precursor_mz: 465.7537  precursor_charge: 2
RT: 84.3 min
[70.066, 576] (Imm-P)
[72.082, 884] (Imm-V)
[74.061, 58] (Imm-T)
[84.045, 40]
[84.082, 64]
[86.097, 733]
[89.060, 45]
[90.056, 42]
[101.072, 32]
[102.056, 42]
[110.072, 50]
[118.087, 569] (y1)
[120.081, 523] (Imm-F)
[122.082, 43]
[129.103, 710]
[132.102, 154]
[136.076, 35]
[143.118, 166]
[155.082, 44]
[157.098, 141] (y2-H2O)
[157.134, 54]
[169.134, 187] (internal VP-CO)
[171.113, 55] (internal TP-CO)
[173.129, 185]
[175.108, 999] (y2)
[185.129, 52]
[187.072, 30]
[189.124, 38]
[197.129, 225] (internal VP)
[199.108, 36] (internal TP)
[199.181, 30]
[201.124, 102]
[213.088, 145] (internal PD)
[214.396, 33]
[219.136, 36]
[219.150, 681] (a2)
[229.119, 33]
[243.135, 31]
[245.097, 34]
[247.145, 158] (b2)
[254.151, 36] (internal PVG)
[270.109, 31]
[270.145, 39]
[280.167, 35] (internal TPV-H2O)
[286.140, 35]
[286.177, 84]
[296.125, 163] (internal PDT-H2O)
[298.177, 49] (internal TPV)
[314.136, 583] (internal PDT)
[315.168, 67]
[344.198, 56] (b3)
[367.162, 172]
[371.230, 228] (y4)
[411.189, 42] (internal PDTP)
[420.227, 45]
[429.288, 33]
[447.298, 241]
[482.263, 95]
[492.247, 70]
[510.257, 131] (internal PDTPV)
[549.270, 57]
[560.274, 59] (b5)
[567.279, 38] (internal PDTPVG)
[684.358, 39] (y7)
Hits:
1) FVPDTPVGV - high
Formula: C44H67N9O13; Calculated monoisotopic mass: 929.4858 Da; Matched intensity: 64%; Bond coverage: 5 of 8; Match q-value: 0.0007; Source protein: IQ motif and SEC7 domain-containing protein 1 (IQSEC1, Q6DN90); Protein's organism: Homo sapiens; Measured neutral mass: 929.493 Da; Order not shown by the fragments: F1-V2, D4-T5, P6-V7

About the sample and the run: Sample origin: Homo sapiens. Sample conditions: strain: HAP1; material: cultured cells; extract: HLA class I immunopeptides (W6/32 immunoprecipitation). Prep note: protease digestion skipped. The mass spectrometer used was Q Exactive HF, with HCD as the fragmentation method.